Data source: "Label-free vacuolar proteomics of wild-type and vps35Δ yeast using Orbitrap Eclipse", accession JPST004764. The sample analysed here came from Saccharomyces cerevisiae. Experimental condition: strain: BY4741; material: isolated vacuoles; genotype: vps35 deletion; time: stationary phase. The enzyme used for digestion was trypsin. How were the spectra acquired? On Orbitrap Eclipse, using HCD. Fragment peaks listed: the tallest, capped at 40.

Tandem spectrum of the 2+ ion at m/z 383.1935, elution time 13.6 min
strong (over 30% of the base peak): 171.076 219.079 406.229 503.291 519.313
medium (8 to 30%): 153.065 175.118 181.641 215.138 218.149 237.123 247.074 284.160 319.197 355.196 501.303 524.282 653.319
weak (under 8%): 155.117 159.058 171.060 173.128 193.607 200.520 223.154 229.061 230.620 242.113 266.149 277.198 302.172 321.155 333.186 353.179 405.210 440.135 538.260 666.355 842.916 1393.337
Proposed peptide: DMLSTAK, firm
PTMs: none
Theoretical neutral mass: 764.3738 Da
Share of listed intensity explained: 47%
Bonds covered: 4 of 6
Taxon: Saccharomyces cerevisiae
Observed mass: 764.372 Da
Ions assigned: 519.313 -> y(5), 219.079 -> a(2), 406.229 -> y(4), 218.149 -> y(2), 319.197 -> y(3), 247.074 -> b(2), 501.303 -> y(5)-H2O, 229.061 -> b(2)-H2O, 302.172 -> y(3)-NH3